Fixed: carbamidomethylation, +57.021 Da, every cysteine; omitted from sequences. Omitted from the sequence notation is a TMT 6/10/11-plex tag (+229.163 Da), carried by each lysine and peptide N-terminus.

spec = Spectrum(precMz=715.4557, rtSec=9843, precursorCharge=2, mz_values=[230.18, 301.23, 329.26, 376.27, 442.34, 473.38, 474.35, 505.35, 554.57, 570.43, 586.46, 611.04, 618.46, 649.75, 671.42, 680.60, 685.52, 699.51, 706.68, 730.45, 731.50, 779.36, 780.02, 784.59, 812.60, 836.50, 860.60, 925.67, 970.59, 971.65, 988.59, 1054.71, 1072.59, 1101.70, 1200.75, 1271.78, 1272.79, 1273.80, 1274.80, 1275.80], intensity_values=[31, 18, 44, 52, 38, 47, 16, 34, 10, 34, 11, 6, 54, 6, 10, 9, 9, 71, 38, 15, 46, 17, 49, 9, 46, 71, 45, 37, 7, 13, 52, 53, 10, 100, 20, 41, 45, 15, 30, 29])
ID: VLQEILEK
Posterior probability: 99%
Formula: C60[13C]8H118N12[15N]2O18
Explained intensity: 62%
From protein: YEATS domain-containing protein 2 (YEATS2, Q9ULM3)
Organism: Homo sapiens
Neutral mass: 1428.897 Da
Annotation:
ion	m/z
a1	301.23
b1	329.26
y1	376.27
b2	442.34
y2	505.35
b3	570.43
y3	618.46
a4	671.42
b4	699.51
parent-H2O++	706.68
y4	731.50
a5	784.59
b5	812.60
y5	860.60
b6	925.67
y6-H2O	970.59
y6-NH3	971.65
y6	988.59
b7	1054.71
y7	1101.70

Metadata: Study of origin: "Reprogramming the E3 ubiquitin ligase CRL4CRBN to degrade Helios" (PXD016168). The sample was prepared from Homo sapiens. Conditions of this sample: run type: fraction series; strain: Jurkat; material: cells; health: T-cell acute lymphoblastic leukemia cell line; time: 4 hours; tmt channels: vehicle (DMSO) x3, ALV1 1 µM, ALV2 1 µM; fraction: 9. Digestion was done with trypsin. Fragment spectra were generated by CID and measured on Orbitrap Fusion Lumos. Fragment tolerance: 0.5 m/z.